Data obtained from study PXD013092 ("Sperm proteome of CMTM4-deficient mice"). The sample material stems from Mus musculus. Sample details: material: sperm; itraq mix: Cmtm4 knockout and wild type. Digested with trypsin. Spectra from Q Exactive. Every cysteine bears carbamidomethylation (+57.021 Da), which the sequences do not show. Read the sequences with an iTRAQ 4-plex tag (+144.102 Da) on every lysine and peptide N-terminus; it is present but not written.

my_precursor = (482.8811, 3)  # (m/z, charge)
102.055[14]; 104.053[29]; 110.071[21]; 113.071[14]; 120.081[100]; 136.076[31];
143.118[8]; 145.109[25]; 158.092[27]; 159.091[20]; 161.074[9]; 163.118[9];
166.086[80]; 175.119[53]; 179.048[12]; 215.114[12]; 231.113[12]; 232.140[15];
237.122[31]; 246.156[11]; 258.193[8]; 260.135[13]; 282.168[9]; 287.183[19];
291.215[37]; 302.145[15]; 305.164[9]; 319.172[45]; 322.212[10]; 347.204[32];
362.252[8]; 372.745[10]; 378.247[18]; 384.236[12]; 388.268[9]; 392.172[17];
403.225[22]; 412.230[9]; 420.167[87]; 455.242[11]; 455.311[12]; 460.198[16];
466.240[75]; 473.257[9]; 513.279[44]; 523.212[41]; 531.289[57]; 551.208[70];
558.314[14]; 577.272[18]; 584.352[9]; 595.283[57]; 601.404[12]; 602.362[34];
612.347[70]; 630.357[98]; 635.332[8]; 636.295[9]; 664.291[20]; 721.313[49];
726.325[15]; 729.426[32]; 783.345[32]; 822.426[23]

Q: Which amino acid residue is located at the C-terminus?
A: Arginine, R.

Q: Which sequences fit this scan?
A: DCMLGMEFSGR
ID confidence: 0.99

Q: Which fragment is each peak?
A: 175.119 = y(1)+, 232.140 = y(2)+, 319.172 = y(3)+, 466.240 = y(4)+, 595.283 = y(5)+, 726.325 = y(6)+, 783.345 = y(7)+, 392.172 = y(7)++, 260.135 = b(1)+, 420.167 = b(2)+, 551.208 = b(3)+, 664.291 = b(4)+, 721.313 = b(5)+, 158.092 = y(1)-NH3+, 215.114 = y(2)-NH3+, 302.145 = y(3)-NH3+, 577.272 = y(5)-H2O+, 523.212 = a(3)+, 636.295 = a(4)+, 102.055 = imm(E), 104.053 = imm(M), 120.081 = imm(F), 145.109 = cleaved tag